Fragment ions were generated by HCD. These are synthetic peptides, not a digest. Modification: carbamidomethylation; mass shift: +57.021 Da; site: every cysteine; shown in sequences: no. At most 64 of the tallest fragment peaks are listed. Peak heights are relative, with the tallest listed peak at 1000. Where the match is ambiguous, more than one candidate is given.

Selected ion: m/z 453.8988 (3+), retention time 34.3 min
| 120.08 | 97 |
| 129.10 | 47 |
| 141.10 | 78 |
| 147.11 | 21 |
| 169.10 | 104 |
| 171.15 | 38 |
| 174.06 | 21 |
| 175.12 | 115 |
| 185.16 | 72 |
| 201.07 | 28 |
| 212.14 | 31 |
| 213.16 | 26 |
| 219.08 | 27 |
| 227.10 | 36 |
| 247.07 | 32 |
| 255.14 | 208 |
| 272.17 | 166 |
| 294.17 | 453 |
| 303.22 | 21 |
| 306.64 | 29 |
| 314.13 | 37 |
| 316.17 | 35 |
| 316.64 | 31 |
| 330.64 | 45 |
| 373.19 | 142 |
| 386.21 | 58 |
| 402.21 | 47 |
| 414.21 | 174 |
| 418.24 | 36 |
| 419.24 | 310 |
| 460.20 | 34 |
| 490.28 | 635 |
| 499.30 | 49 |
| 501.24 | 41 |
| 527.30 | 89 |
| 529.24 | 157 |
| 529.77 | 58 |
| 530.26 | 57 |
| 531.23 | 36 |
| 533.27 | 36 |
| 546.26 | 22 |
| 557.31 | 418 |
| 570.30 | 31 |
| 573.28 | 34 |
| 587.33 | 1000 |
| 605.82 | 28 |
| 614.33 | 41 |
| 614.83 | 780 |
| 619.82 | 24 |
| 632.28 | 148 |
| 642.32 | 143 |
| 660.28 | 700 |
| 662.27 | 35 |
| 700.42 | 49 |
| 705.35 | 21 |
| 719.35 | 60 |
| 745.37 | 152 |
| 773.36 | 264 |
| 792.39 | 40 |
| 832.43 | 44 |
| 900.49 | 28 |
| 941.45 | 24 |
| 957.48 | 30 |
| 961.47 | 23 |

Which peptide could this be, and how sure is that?
MDGRAELPAFPR
Match confidence: 99%

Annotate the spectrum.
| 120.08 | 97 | [immonium F]
| 129.10 | 47 | [?]
| 141.10 | 78 | [internal PA-CO]
| 147.11 | 21 | [?]
| 169.10 | 104 | [internal PA]
| 171.15 | 38 | [?]
| 174.06 | 21 | [?]
| 175.12 | 115 | [y1]
| 185.16 | 72 | [?]
| 201.07 | 28 | [?]
| 212.14 | 31 | [?]
| 213.16 | 26 | [?]
| 219.08 | 27 | [a2]
| 227.10 | 36 | [?]
| 247.07 | 32 | [b2]
| 255.14 | 208 | [y2-NH3]
| 272.17 | 166 | [y2]
| 294.17 | 453 | [y5++]
| 303.22 | 21 | [?]
| 306.64 | 29 | [?]
| 314.13 | 37 | [?]
| 316.17 | 35 | [internal PAF]
| 316.64 | 31 | [?]
| 330.64 | 45 | [b6++]
| 373.19 | 142 | [?]
| 386.21 | 58 | [?]
| 402.21 | 47 | [y3-NH3]
| 414.21 | 174 | [internal GRAE]
| 418.24 | 36 | [?]
| 419.24 | 310 | [y3]
| 460.20 | 34 | [b4]
| 490.28 | 635 | [y4]
| 499.30 | 49 | [?]
| 501.24 | 41 | [?]
| 527.30 | 89 | [?]
| 529.24 | 157 | [?]
| 529.77 | 58 | [?]
| 530.26 | 57 | [?]
| 531.23 | 36 | [b5]
| 533.27 | 36 | [?]
| 546.26 | 22 | [?]
| 557.31 | 418 | [y10++]
| 570.30 | 31 | [y5-NH3]
| 573.28 | 34 | [?]
| 587.33 | 1000 | [y5]
| 605.82 | 28 | [y11-H2O++]
| 614.33 | 41 | [?]
| 614.83 | 780 | [y11++]
| 619.82 | 24 | [?]
| 632.28 | 148 | [a6]
| 642.32 | 143 | [?]
| 660.28 | 700 | [b6]
| 662.27 | 35 | [?]
| 700.42 | 49 | [y6]
| 705.35 | 21 | [?]
| 719.35 | 60 | [?]
| 745.37 | 152 | [a7]
| 773.36 | 264 | [b7]
| 792.39 | 40 | [?]
| 832.43 | 44 | [?]
| 900.49 | 28 | [y8]
| 941.45 | 24 | [b9]
| 957.48 | 30 | [?]
| 961.47 | 23 | [?]